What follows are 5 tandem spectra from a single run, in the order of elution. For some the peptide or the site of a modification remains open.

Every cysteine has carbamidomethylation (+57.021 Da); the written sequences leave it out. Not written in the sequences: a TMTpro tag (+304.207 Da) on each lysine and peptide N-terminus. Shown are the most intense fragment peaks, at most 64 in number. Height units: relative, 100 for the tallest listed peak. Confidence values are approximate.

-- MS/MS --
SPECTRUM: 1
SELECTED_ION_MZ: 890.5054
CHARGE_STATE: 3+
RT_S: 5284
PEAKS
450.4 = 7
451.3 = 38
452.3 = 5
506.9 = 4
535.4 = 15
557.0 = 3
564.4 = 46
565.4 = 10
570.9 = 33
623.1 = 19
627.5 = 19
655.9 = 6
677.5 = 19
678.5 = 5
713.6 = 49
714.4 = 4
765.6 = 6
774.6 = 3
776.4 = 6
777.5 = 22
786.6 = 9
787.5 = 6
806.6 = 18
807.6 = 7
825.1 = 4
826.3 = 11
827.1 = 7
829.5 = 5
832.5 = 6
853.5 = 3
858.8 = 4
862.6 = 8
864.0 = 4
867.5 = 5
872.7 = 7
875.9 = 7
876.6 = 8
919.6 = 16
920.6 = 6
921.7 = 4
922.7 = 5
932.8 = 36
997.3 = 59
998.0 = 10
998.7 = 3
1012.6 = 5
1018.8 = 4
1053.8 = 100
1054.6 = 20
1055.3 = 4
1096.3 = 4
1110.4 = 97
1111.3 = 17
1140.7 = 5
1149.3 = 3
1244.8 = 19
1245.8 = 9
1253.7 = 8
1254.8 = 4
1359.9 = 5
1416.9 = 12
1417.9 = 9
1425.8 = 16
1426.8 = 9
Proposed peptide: HEAGEALGAIGDPEVLEILK, 99%
Formula: C107[13C]14H199N25[15N]4O37
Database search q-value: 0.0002
Neutral mass: 2668.494 Da
Residues whose order the peaks leave open: H1-A6, P13-E14
Peak labels: y1 451.3 | y2 564.4 | y3 677.5 | y4 806.6 | y5 919.6 | y6 1018.8 | y8 1244.8 | y8^2+ 623.1 | y9 1359.9 | y10 1416.9 | y11^2+ 765.6 | y13^2+ 829.5 | b6^2+ 450.4 | b7 1012.6 | b7^2+ 506.9 | b8^2+ 535.4 | b9 1140.7 | b9^2+ 570.9 | b10 1253.7 | b10^2+ 627.5 | b11^2+ 655.9 | b12 1425.8 | b12^2+ 713.6 | b14^2+ 826.3 | b15^2+ 875.9 | b16^2+ 932.8 | b17^2+ 997.3 | b18^2+ 1053.8 | b19^2+ 1110.4 | y1 M+1 452.3 | y2 M+1 565.4 | y3 M+1 678.5 | y4 M+1 807.6 | y5 M+1 920.6 | y8 M+1 1245.8 | b10 M+1 1254.8 | y10 M+1 1417.9 | b12 M+1 1426.8

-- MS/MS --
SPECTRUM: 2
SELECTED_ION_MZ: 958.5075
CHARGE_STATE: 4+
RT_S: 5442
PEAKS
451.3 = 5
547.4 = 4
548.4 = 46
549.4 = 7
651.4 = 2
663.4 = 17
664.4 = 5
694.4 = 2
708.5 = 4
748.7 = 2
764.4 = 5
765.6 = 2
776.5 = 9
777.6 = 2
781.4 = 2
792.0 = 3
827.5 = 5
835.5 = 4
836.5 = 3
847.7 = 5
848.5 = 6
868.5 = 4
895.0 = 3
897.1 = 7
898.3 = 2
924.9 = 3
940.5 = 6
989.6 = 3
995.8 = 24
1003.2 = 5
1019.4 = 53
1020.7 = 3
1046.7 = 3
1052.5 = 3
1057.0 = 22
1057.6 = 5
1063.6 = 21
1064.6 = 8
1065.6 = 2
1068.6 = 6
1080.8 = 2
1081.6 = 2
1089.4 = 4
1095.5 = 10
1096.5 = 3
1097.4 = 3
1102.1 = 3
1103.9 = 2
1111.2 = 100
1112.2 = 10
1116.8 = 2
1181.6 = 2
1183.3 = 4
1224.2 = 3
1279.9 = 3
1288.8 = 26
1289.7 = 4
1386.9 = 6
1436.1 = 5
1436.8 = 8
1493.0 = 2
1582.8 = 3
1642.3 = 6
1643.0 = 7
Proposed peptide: LDDDSDSPSFFEEKPEEPVVLALDPK, 90%
Formula: C154[13C]21H271N31[15N]6O57
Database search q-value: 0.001
Neutral mass: 3830.001 Da
Residues whose order the peaks leave open: L1-S7, P8-K14, P15-E16, P18-V19, V20-L21
Peak labels: y1 451.3 | y2 548.4 | y3 663.4 | y4 776.5 | y5 847.7 | b7 1052.5 | b14^2+ 1111.2 | b16^2+ 1224.2 | b17^2+ 1288.8 | b19^2+ 1386.9 | b24^2+ 1642.3 | y2 M+1 549.4 | y3 M+1 664.4 | y4 M+1 777.6

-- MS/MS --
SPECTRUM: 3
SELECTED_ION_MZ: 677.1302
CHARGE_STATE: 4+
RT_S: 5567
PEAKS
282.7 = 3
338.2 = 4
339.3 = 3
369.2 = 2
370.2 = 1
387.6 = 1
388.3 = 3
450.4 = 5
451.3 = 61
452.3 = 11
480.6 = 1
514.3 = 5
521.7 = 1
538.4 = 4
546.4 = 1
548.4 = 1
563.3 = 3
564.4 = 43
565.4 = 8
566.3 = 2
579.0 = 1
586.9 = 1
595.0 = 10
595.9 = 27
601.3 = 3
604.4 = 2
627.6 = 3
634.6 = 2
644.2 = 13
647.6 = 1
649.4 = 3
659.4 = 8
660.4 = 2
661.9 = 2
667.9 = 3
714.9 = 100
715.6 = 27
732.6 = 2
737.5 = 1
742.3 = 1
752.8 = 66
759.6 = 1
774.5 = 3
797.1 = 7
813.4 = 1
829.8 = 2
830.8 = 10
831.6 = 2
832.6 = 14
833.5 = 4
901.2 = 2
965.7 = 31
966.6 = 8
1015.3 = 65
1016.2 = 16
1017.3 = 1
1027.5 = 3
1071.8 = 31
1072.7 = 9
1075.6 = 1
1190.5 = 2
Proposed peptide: VEAAVGEDLFQEAHEVILK, 99%
Formula: C110[13C]14H199N25[15N]4O37
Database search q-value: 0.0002
Neutral mass: 2704.492 Da
Residues whose order the peaks leave open: V1-V5, G6-L9, F10-E12
Peak labels: y1 451.3 | y2 564.4 | y2^2+ 282.7 | b5 774.5 | b9^2+ 595.0 | b12^2+ 797.1 | b13^2+ 832.6 | b14^2+ 901.2 | b15^2+ 965.7 | b16^2+ 1015.3 | b17^2+ 1071.8 | y1 M+1 452.3 | y2 M+1 565.4

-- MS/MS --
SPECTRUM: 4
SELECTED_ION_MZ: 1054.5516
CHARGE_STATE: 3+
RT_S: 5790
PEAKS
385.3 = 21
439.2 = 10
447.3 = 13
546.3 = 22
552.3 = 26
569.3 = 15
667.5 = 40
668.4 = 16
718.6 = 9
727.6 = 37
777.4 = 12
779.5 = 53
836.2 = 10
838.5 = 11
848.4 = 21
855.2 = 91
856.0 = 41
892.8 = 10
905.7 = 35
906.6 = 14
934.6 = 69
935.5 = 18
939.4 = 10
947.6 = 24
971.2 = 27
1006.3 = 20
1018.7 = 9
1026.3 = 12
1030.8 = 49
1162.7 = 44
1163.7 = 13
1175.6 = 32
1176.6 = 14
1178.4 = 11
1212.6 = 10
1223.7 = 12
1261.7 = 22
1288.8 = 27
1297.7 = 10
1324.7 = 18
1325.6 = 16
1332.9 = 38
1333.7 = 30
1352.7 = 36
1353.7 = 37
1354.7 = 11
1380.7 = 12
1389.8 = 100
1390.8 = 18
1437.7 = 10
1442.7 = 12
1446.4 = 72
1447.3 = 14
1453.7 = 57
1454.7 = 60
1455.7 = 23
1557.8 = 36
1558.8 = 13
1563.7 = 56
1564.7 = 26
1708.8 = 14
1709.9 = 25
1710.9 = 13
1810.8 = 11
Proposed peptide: EEFQTLNSVTPPLDVEECSIALLPR, 75%
Neutral mass: 3160.633 Da
Peak labels: y3 385.3 | y5 569.3 | y15 1708.8 | y15^2+ 855.2 | y16^2+ 905.7 | y21^2+ 1162.7 | b4 838.5 | b5 939.4 | b9 1352.7 | b10 1453.7 | b10^2+ 727.6 | b21^2+ 1332.9 | y5-17 552.3 | a9 1324.7 | b9 M+1 1353.7 | b10 M+1 1454.7

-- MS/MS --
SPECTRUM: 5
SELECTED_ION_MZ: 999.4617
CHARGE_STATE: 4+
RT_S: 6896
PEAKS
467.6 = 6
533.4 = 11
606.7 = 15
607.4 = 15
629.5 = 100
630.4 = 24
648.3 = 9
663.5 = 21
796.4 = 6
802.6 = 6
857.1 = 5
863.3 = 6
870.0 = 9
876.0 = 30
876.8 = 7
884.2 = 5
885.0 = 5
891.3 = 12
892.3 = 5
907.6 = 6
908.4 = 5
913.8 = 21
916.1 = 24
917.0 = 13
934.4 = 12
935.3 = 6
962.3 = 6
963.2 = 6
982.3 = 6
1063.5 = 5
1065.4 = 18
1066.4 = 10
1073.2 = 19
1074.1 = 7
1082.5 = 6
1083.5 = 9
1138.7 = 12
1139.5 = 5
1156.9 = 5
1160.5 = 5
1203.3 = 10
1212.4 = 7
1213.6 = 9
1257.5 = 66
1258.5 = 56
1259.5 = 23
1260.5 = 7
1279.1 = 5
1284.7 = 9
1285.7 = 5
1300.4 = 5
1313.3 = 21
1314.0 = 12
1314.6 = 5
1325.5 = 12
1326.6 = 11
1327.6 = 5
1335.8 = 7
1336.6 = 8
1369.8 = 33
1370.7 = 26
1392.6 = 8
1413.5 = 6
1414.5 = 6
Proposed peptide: AAGDDEAMFIDENFCTALEYGLPPTAGWGMGIDR, 90%
Formula: C169[13C]7H261N41[15N]2O57S3
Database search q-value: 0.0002
Neutral mass: 3993.818 Da
Residues whose order the peaks leave open: A1-E6, D11-E12, N13-L18, G27-W28, G29-R34
Peak labels: y6 648.3 | y8 891.3 | y9 962.3 | y10 1063.5 | y11 1160.5 | y12 1257.5 | y12^2+ 629.5 | y22^2+ 1213.6 | b6 863.3 | b7 934.4 | b8 1065.4 | b8^2+ 533.4 | b9 1212.4 | b9^2+ 606.7 | b10 1325.5 | b10^2+ 663.5 | b18^2+ 1138.7 | b19^2+ 1203.3 | b20^2+ 1284.7 | b21^2+ 1313.3 | b22^2+ 1369.8 | y8 M+1 892.3 | b7 M+1 935.3 | b8 M+1 1066.4 | y12 M+1 1258.5 | b10 M+1 1326.6

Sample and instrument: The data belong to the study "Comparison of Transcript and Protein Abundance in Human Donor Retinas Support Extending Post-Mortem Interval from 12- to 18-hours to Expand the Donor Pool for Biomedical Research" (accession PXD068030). The sample analysed here came from Homo sapiens. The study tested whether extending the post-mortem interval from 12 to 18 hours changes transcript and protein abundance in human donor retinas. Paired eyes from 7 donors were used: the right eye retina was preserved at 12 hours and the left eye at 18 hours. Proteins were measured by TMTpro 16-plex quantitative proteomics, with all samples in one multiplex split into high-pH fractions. The digesting enzyme was trypsin. Fragmentation by CID; spectra measured on Orbitrap Eclipse. Expect fragment mass errors of up to 0.5 m/z.